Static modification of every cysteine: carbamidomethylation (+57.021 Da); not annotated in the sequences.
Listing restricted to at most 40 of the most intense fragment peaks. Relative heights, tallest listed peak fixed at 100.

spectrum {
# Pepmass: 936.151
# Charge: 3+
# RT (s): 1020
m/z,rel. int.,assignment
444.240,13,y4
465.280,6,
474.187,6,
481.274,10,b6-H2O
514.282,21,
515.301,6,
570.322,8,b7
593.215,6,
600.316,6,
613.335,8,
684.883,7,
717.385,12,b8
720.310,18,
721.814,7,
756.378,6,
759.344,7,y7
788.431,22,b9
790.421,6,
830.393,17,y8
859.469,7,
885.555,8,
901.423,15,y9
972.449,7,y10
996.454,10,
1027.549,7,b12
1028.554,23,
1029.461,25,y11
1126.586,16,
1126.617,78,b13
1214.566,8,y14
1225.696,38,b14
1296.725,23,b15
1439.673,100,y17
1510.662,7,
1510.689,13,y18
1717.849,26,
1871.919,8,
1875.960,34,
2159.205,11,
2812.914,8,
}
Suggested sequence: LGVSAAAFAPAAVVAAPGAGGAGAAADEAPAEK, 90%
Modified residues: none
Formula: C123H196N34O41
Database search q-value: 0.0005
Observed mass: 2805.431 Da
Residues the ladder does not order: L1-A7, P10-A12, P17-A19, G20-A22, D27-A29, P30-K33

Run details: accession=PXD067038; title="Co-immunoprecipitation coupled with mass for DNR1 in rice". The sample was prepared from Oryza sativa. The enzyme used for digestion was trypsin. Measured on autoflex (CID).